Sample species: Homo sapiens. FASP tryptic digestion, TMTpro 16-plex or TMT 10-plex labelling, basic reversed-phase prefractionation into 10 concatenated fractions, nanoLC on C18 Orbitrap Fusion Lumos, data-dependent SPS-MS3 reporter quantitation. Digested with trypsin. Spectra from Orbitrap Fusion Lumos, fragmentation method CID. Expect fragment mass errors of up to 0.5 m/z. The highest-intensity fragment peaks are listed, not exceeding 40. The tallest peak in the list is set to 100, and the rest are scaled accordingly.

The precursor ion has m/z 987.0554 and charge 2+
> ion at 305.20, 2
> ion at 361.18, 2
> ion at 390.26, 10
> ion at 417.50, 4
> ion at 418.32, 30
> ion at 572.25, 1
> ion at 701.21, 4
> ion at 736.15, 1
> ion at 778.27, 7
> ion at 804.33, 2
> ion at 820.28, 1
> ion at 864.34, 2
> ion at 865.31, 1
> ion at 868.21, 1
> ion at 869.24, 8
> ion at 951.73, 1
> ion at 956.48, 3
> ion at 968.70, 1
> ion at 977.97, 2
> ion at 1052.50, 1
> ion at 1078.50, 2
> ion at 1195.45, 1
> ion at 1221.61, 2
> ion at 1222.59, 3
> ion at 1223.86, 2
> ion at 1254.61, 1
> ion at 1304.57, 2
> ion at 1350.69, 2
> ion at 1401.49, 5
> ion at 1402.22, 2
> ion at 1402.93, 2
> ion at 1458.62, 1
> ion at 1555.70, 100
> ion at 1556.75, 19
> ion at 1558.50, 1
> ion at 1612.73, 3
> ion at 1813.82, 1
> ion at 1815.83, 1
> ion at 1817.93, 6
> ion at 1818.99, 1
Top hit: (tmtpro)-IPGPPETLQIFDVSR (0.99)
Chemical formula: C84[13C]7H146N20[15N]2O26; Calculated mass: 1972.0954 Da; Mass error: +0.4 ppm; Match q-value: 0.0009; Source protein: Titin (TTN, Q8WZ42); Residues: 30858-30872; Protein's organism: Homo sapiens; Precursor neutral mass: 1972.096 Da
Fragment matches:
361.18 → y3
1401.49 → y12
701.21 → y12²⁺
1555.70 → y14
778.27 → y14²⁺
418.32 → b1
1350.69 → b10
1612.73 → b12
390.26 → a1
1556.75 → y14 isotope